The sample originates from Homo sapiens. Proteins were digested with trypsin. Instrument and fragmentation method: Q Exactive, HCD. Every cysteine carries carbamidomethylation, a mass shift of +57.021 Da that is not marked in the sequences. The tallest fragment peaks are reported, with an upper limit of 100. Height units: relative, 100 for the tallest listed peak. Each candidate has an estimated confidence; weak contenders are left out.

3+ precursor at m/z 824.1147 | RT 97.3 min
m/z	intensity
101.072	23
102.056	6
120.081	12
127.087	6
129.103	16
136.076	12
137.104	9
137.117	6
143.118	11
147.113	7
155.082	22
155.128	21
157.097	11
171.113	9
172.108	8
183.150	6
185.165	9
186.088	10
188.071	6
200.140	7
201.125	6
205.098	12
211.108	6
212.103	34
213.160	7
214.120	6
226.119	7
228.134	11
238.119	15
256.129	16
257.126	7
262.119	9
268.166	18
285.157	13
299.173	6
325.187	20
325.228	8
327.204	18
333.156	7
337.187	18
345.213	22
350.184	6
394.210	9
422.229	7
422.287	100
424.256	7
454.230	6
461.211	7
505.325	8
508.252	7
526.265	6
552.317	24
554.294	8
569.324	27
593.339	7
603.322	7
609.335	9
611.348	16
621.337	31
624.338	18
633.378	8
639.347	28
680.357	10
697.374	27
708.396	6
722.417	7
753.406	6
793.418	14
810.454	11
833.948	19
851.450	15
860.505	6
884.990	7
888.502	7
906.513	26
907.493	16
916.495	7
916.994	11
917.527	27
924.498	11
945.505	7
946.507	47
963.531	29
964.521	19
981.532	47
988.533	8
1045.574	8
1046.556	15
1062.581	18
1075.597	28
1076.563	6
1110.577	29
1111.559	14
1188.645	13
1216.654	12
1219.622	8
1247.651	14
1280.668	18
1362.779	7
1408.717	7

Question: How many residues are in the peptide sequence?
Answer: Residue count: 26.

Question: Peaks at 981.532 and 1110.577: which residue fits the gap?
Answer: The gap amounts to 129.045; the matching residue is glutamate (E) at residue mass 129.043.

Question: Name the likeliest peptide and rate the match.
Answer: GPTVGGGLPGIGVQGLEGNLQM[+15.9949]PGIK[+8.0142]
How sure: high

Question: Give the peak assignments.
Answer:
ion	m/z
y1	155.128
y3	325.228
y4	422.287
y5	569.324
y6	697.374
y7	810.454
y8	924.498
y9	981.532
y10	1110.577
y12	1280.668
y13	1408.717
y18 2+	916.495
b2	155.082
b3	256.129
b7	526.265
b8	639.347
b10	793.418
b11	906.513
b12	963.531
b13	1062.581
b15	1247.651
y1-H2O	137.117
y5-CH4SO	505.325
y6-CH4SO	633.378
y6-NH3	680.357
y8-CH4SO	860.505
y8-NH3	907.493
y9-CH4SO	917.527
y11-H2O 2+	603.322
y19-NH3 2+	964.521
b3-H2O	238.119
b4-H2O	337.187
b5-H2O	394.210
b7-H2O	508.252
b8-H2O	621.337
b11-H2O	888.502
b12-H2O	945.505
a2	127.087
a3	228.134
a8	611.348
int(VG-CO)	129.103
int(GL-CO)	143.118
int(VG)	157.097
int(GL)	171.113
int(QG)	186.088
int(TV)	201.125
int(VGG)	214.120
int(GLP)	268.166
int(GVQ)	285.157
int(QGL)	299.173
int(GGLP)	325.187
int(GIGV)	327.204
int(PGIGV)	424.256
int(PGIGVQ)	552.317
immonium Q	101.072
immonium E	102.056
y18 2+ isotope	916.994

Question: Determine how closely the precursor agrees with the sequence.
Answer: The m/z should be 824.1120 in theory, so the error is +3.3 ppm.

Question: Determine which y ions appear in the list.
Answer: y1, y3, y4, y5, y6, y7, y8, y9, y10, y12, y13 and y18.